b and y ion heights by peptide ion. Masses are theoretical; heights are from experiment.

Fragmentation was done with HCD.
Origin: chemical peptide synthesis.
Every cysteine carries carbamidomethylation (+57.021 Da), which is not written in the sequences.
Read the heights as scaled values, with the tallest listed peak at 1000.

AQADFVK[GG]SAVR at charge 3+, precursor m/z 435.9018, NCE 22
<pre>
  175.119 : 90 = y1+
  200.103 : 460 = b2+
  271.140 : 80 = b3+
  274.187 : 110 = y2+
  337.701 : 530 = y5++
  345.224 : 170 = y3+
  386.167 : 60 = b4+
  387.235 : 150 = y6++
  432.257 : 1000 = y4+
  437.725 : 40 = b7++
  460.769 : 360 = y7++
  518.283 : 140 = y8++
  533.235 : 150 = b5+
  553.801 : 1000 = y9++
  617.831 : 50 = y10++
  674.394 : 520 = y5+
  773.463 : 120 = y6+
  920.531 : 40 = y7+
</pre>

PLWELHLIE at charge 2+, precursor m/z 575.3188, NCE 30
<pre>
  148.060 : 120 = y1+
  211.144 : 600 = b2+
  261.145 : 260 = y2+
  374.229 : 30 = y3+
  388.708 : 1000 = b6++
  397.223 : 90 = b3+
  445.250 : 780 = b7++
  501.792 : 100 = b8++
  511.287 : 190 = y4+
  526.266 : 130 = b4+
  624.372 : 120 = y5+
  639.350 : 160 = b5+
  753.414 : 90 = y6+
  776.409 : 460 = b6+
  889.493 : 250 = b7+
  939.493 : 570 = y7+
  1002.577 : 30 = b8+
  1052.578 : 200 = y8+
</pre>

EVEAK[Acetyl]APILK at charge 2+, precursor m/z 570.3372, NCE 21
<pre>
  147.113 : 200 = y1+
  229.118 : 270 = b2+
  260.197 : 260 = y2+
  356.242 : 50 = y6++
  358.161 : 100 = b3+
  373.281 : 10 = y3+
  391.760 : 230 = y7++
  429.198 : 50 = b4+
  456.282 : 430 = y8++
  470.334 : 600 = y4+
  505.816 : 50 = y9++
  541.371 : 1000 = y5+
  599.304 : 110 = b5+
  670.341 : 110 = b6+
  711.476 : 390 = y6+
  782.513 : 400 = y7+
  880.477 : 50 = b8+
  911.556 : 540 = y8+
  993.562 : 80 = b9+
</pre>

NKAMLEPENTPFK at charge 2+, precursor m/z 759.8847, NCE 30
<pre>
  147.113 : 50 = y1+
  294.181 : 30 = y2+
  314.182 : 250 = b3+
  391.234 : 320 = y3+
  445.223 : 340 = b4+
  492.282 : 90 = y4+
  558.307 : 170 = b5+
  606.325 : 90 = y5+
  687.349 : 250 = b6+
  702.863 : 150 = y12++
  735.367 : 30 = y6+
  832.420 : 1000 = y7+
  913.445 : 30 = b8+
  961.463 : 380 = y8+
  1027.488 : 20 = b9+
  1074.547 : 400 = y9+
  1128.535 : 40 = b10+
  1205.587 : 550 = y10+
  1225.588 : 20 = b11+
  1276.624 : 170 = y11+
</pre>

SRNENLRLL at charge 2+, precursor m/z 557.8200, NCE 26
<pre>
  132.102 : 50 = y1+
  244.140 : 150 = b2+
  245.186 : 180 = y2+
  358.183 : 60 = b3+
  401.287 : 100 = y3+
  435.731 : 1000 = b7++
  487.226 : 270 = b4+
  492.273 : 390 = b8++
  514.304 : 70 = y8++
  514.371 : 60 = y4+
  601.269 : 110 = b5+
  628.414 : 340 = y5+
  714.353 : 80 = b6+
  757.457 : 120 = y6+
  871.500 : 410 = y7+
</pre>

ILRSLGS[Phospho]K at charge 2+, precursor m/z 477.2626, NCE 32
<pre>
  147.113 : 780 = y1+
  227.175 : 240 = b2+
  383.277 : 360 = b3+
  470.309 : 250 = b4+
  583.393 : 1000 = b5+
  640.414 : 790 = b6+
</pre>

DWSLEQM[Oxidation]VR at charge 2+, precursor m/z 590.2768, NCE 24
<pre>
  175.119 : 60 = y1+
  274.187 : 40 = y2+
  302.114 : 460 = b2+
  339.666 : 10 = y5++
  389.146 : 170 = b3+
  396.208 : 10 = y6++
  421.223 : 70 = y3+
  439.724 : 60 = y7++
  502.230 : 20 = b4+
  532.763 : 30 = y8++
  549.281 : 240 = y4+
  631.272 : 40 = b5+
  678.324 : 450 = y5+
  759.331 : 10 = b6+
  791.408 : 310 = y6+
  878.440 : 1000 = y7+
  906.366 : 10 = b7+
  1005.435 : 10 = b8+
</pre>

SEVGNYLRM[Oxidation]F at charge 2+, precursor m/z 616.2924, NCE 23
<pre>
  166.086 : 30 = y1+
  217.082 : 960 = b2+
  313.122 : 160 = y2+
  316.150 : 320 = b3+
  373.172 : 90 = b4+
  430.210 : 30 = y6++
  458.721 : 20 = y7++
  460.235 : 20 = b8++
  469.223 : 380 = y3+
  487.215 : 80 = b5+
  508.255 : 960 = y8++
  533.753 : 150 = b9++
  572.776 : 30 = y9++
  582.307 : 470 = y4+
  650.278 : 100 = b6+
  745.370 : 300 = y5+
  763.362 : 40 = b7+
  859.413 : 210 = y6+
  916.435 : 1000 = y7+
  919.463 : 140 = b8+
  1015.503 : 460 = y8+
  1066.499 : 20 = b9+
</pre>

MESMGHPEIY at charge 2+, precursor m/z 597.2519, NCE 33
<pre>
  182.081 : 1000 = y1+
  261.090 : 690 = b2+
  295.165 : 170 = y2+
  348.122 : 210 = b3+
  424.208 : 40 = y3+
  450.173 : 60 = b8++
  521.261 : 550 = y4+
  658.320 : 70 = y5+
  673.243 : 260 = b6+
  715.341 : 130 = y6+
  846.381 : 120 = y7+
  899.339 : 330 = b8+
  933.413 : 830 = y8+
  1062.456 : 250 = y9+
</pre>

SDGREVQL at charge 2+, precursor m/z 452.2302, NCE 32
<pre>
  132.102 : 140 = y1+
  260.160 : 30 = y2+
  273.119 : 10 = b5++
  416.189 : 60 = b4+
  545.231 : 1000 = b5+
  644.300 : 370 = b6+
  772.358 : 170 = b7+
</pre>

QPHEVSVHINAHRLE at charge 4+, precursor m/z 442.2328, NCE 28
<pre>
  148.060 : 172 = y1+
  261.145 : 34 = y2+
  277.656 : 103 = y4++
  313.174 : 103 = y5++
  330.514 : 345 = y8+++
  370.196 : 103 = y6++
  392.548 : 172 = y10+++
  417.246 : 276 = y3+
  425.570 : 103 = y11+++
  426.738 : 448 = y7++
  495.267 : 1000 = y8++
  514.270 : 483 = b9++
  544.802 : 207 = y9++
  546.622 : 103 = y14+++
  554.305 : 207 = y4+
  588.318 : 586 = y10++
  625.342 : 241 = y5+
  637.852 : 207 = y11++
  702.373 : 138 = y12++
  739.385 : 483 = y6+
  852.469 : 172 = y7+
</pre>